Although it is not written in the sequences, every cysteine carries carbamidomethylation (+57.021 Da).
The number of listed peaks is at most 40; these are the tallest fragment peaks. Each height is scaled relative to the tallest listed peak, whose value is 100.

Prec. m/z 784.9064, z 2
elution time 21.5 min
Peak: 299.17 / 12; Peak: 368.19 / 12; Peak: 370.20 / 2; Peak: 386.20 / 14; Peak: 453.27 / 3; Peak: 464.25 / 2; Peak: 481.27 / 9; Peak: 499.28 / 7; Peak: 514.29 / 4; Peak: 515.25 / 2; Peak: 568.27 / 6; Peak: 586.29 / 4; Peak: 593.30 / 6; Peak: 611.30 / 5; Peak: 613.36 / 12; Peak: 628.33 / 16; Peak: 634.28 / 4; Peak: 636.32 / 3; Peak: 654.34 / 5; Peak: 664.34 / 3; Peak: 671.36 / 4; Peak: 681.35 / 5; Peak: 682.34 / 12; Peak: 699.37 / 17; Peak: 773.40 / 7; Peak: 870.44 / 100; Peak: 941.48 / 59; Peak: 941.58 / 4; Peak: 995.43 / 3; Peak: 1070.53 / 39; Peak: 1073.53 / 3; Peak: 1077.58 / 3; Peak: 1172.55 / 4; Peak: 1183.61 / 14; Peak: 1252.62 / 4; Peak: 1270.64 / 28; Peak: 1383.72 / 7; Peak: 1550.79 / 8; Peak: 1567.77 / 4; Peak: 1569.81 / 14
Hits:
#1 NALSLQ(+0.98)APCPDIIR 99%
Mods: deamidation on Q6
Calculated mass: 1567.8028 Da
Backbone bonds with an ion: 8 of 13
Observed mass: 1567.798 Da
What each peak is:
* 613.36 = y5
* 773.40 = y6
* 870.44 = y7
* 941.48 = y8
* 1070.53 = y9
* 1183.61 = y10
* 1270.64 = y11
* 1383.72 = y12
* 299.17 = b3
* 386.20 = b4
* 628.33 = b6
* 699.37 = b7
* 1252.62 = y11-H2O
* 368.19 = b4-H2O
* 481.27 = b5-H2O
* 611.30 = b6-NH3
* 681.35 = b7-H2O
* 682.34 = b7-NH3
* 671.36 = a7

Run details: Digestion enzyme: trypsin. Data acquired on timsTOF Pro.